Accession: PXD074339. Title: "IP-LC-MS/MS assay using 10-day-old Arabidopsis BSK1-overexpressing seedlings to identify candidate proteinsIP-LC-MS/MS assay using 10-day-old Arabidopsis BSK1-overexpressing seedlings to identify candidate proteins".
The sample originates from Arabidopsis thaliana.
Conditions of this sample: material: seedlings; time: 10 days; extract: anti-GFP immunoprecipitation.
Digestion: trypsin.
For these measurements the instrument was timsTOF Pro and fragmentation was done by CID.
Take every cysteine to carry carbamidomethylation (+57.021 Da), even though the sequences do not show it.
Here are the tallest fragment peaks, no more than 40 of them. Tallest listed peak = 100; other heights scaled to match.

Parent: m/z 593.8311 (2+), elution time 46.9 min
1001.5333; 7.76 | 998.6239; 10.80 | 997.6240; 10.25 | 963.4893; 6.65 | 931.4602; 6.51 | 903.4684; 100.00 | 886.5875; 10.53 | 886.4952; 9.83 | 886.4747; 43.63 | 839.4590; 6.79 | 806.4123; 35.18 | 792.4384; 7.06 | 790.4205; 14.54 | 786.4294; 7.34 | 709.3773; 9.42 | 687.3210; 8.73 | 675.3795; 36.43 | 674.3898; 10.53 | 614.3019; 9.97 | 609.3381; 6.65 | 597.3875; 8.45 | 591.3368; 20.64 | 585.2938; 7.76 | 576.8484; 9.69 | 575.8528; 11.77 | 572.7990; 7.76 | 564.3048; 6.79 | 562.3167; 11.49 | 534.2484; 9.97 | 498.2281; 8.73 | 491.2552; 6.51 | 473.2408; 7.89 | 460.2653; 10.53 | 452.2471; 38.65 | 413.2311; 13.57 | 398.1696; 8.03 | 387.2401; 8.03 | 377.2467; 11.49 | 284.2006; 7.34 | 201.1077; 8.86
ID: GLIPMLAEGSAK
Confidence: fairly confident
Other possibilities: none
PTMs: none
Theoretical neutral mass: 1185.6427 Da
Precursor error: +4.1 ppm
Matched intensity: 40%
Backbone bonds with an ion: 4 of 11
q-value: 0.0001
Source protein: Pyruvate kinase (MAH20.13, Q9FNN1)
Position in protein: 451-462
Observed mass: 1185.648 Da
Order not shown by the fragments: G1-I3, L6-A7, E8-K12
Marked peaks:
1001.5333; 7.76 = ? | 998.6239; 10.80 = ? | 997.6240; 10.25 = ? | 963.4893; 6.65 = ? | 931.4602; 6.51 = ? | 903.4684; 100.00 = y9 | 886.5875; 10.53 = ? | 886.4952; 9.83 = ? | 886.4747; 43.63 = ? | 839.4590; 6.79 = ? | 806.4123; 35.18 = y8 | 792.4384; 7.06 = ? | 790.4205; 14.54 = ? | 786.4294; 7.34 = ? | 709.3773; 9.42 = ? | 687.3210; 8.73 = ? | 675.3795; 36.43 = y7 | 674.3898; 10.53 = ? | 614.3019; 9.97 = ? | 609.3381; 6.65 = ? | 597.3875; 8.45 = ? | 591.3368; 20.64 = ? | 585.2938; 7.76 = ? | 576.8484; 9.69 = ? | 575.8528; 11.77 = ? | 572.7990; 7.76 = ? | 564.3048; 6.79 = ? | 562.3167; 11.49 = ? | 534.2484; 9.97 = ? | 498.2281; 8.73 = ? | 491.2552; 6.51 = y5 | 473.2408; 7.89 = y5-H2O | 460.2653; 10.53 = ? | 452.2471; 38.65 = y9++ | 413.2311; 13.57 = ? | 398.1696; 8.03 = ? | 387.2401; 8.03 = ? | 377.2467; 11.49 = ? | 284.2006; 7.34 = b3 | 201.1077; 8.86 = ?